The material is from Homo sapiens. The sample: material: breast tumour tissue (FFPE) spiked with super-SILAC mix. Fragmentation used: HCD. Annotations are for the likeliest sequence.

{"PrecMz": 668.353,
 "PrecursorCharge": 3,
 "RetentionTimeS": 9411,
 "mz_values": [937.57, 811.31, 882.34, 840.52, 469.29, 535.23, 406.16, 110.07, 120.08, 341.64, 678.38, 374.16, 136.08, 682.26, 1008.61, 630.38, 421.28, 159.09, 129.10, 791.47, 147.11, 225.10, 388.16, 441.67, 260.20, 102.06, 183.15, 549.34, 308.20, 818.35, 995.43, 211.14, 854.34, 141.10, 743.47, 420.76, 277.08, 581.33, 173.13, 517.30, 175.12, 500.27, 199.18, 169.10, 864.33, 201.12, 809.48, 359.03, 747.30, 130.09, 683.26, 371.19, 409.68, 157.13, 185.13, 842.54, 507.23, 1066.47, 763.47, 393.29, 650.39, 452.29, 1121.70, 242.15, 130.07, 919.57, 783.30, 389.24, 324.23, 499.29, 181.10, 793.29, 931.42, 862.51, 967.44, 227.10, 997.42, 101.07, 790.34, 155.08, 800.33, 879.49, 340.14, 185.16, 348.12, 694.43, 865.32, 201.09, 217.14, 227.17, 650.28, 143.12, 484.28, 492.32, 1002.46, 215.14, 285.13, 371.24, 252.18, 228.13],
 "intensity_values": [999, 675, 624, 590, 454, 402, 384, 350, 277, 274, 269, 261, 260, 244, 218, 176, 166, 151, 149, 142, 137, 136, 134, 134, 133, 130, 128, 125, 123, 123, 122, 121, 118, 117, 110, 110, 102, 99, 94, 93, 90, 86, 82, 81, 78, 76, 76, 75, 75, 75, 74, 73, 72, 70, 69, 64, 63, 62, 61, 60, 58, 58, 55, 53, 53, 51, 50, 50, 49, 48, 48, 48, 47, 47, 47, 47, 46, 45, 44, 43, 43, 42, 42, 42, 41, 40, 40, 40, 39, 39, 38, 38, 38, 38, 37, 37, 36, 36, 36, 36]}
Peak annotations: Q immonium = 101.07 | E immonium = 102.06 | H immonium = 110.07 | F immonium = 120.08 | y(1)-H2O = 129.10 | y(1)-NH3 = 130.09 | Y immonium = 136.08 | internal-AP-CO = 141.10 | y(1) = 147.11 | internal-AI-CO = 157.13 | internal-AP = 169.10 | internal-PL-CO = 183.15 | internal-AI = 185.13 | internal-LL-CO = 199.18 | internal-EA = 201.09 | internal-PL = 211.14 | b(2) = 225.10 | internal-LL = 227.17 | internal-LQ = 242.15 | y(2) = 260.20 | internal-M(+15.99)E = 277.08 | internal-PPL = 308.20 | internal-PLL = 324.23 | b(5)^2 = 341.64 | internal-M(+15.99)EA = 348.12 | internal-LQE = 371.19 | b(3) = 388.16 | y(3) = 389.24 | b(6)^2 = 406.16 | y(7)^2 = 420.76 | internal-PPLL = 421.28 | b(7)^2 = 441.67 | internal-PLLQ = 452.29 | y(8)^2 = 469.29 | internal-LLQE = 484.28 | y(4)-H2O = 499.29 | y(4)-NH3 = 500.27 | a(4) = 507.23 | y(4) = 517.30 | b(4) = 535.23 | internal-PPLLQ = 549.34 | internal-PLLQE = 581.33 | y(5) = 630.38 | internal-PPLLQE = 678.38 | b(5) = 682.26 | y(6) = 743.47 | b(6)-CH4SO = 747.30 | b(6) = 811.31 | b(7)-CH4SO = 818.35 | y(7) = 840.52 | b(7)-H2O = 864.33 | b(7) = 882.34 | y(8)-H2O = 919.57 | y(8) = 937.57 | a(8) = 967.44 | b(8) = 995.43 | b(9)-CH4SO = 1002.46 | y(9) = 1008.61 | b(9) = 1066.47 | y(10) = 1121.70
Likeliest peptide: HSYFM(+15.99)EAIAPPLLQELK
Match confidence: confident
Share of listed intensity explained: 80% | Cleavages seen: 15 of 16 | Source protein: Fatty acid synthase (FASN, P49327) | Location: 683-699 | Species: Homo sapiens | Observed mass: 2002.037 Da